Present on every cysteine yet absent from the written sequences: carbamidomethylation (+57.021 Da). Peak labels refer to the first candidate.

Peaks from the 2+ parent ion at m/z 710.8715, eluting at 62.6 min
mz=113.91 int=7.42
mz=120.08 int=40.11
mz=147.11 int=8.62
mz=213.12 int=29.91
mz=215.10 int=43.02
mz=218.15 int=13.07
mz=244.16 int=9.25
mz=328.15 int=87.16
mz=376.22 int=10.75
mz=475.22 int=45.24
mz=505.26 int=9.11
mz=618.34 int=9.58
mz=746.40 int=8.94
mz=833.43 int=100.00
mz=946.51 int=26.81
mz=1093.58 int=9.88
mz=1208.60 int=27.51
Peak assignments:
- 120.08: immonium F
- 147.11: y1
- 213.12: b2
- 215.10: VD internal
- 218.15: y2
- 328.15: b3
- 376.22: y4
- 475.22: b4
- 505.26: y5
- 618.34: y6
- 746.40: y7
- 833.43: y8
- 946.51: y9
- 1093.58: y10
- 1208.60: y11
Candidate: [Acetyl]-AVDFLSQLESAAK (confidence 99%)
Formula: C63H101N15O22
Mass error: +2.7 ppm
Intensity explained: 97%
Bonds covered: 10 of 12
Measured neutral mass: 1419.728 Da
Order taken from the database: A1-V2, S10-A11

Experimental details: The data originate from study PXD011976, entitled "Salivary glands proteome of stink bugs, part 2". The material is from Nezara viridula. Experimental condition: material: salivary glands; sex and stage: mature female; extract: soluble protein extract, trypsin digest. Cleaved with trypsin. Spectrometer: Q Exactive Plus.